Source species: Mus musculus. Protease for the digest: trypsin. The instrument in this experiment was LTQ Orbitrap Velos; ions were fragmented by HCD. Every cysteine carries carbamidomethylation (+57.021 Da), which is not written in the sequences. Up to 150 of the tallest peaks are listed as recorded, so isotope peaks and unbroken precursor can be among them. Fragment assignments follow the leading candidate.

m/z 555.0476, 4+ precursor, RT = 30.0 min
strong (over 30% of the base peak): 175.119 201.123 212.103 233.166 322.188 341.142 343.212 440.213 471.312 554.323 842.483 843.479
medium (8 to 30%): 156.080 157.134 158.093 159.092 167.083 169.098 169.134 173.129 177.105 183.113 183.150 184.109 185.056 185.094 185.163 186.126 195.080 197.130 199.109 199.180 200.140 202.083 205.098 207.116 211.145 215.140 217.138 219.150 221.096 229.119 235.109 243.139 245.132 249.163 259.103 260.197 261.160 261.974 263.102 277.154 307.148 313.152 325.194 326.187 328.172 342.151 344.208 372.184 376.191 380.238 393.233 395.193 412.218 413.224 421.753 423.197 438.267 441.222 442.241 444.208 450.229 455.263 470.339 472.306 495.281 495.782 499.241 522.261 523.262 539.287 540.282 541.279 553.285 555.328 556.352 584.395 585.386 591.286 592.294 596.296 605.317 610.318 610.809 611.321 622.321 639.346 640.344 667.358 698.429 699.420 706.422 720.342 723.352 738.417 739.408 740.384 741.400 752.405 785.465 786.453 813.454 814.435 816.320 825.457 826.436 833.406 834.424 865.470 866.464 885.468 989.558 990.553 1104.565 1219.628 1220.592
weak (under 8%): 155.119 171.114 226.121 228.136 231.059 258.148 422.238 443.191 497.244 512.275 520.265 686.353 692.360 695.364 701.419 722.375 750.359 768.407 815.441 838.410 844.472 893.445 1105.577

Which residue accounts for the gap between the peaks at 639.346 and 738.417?
A gap of 99.071 fits valine (V), residue mass 99.068.

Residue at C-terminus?
Arginine, written R.

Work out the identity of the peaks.
m/z 175.119: y1+ +R
m/z 343.212: y3+ +PA
m/z 471.312: y4+ +K
m/z 584.395: y5+ +L
m/z 698.429: y6+ +N
m/z 785.465: y7+ +S
m/z 393.233: y7++
m/z 842.483: y8+ +G
m/z 421.753: y8++
m/z 989.558: y9+ +F
m/z 495.281: y9++
m/z 1104.565: y10+ +D
m/z 1219.628: y11+ +D
m/z 610.318: y11++
m/z 740.384: y13++ +FL
m/z 200.140: b2+ +AK
m/z 540.282: b5+ +PNE
m/z 639.346: b6+ +V
m/z 738.417: b7+ +V
m/z 885.468: b8+ +F
m/z 158.093: y1-NH3+
m/z 326.187: y3-NH3+
m/z 825.457: y8-NH3+
m/z 183.113: b2-NH3+
m/z 522.261: b5-H2O+
m/z 523.262: b5-NH3+
m/z 622.321: b6-NH3+
m/z 259.103: internal GSN
m/z 376.191: internal FLD
m/z 440.213: internal PNEV
m/z 539.287: internal PNEVV
m/z 686.353: internal PNEVVF
m/z 495.782: y9++ isotope
m/z 640.344: b6+ isotope
m/z 990.553: y9+ isotope
m/z 1105.577: y10+ isotope

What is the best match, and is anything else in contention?
AKPNEVVFLDDFGSNLKPAR (high)

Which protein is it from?
Bifunctional epoxide hydrolase 2 (Ephx2, P34914), residues 175 to 194.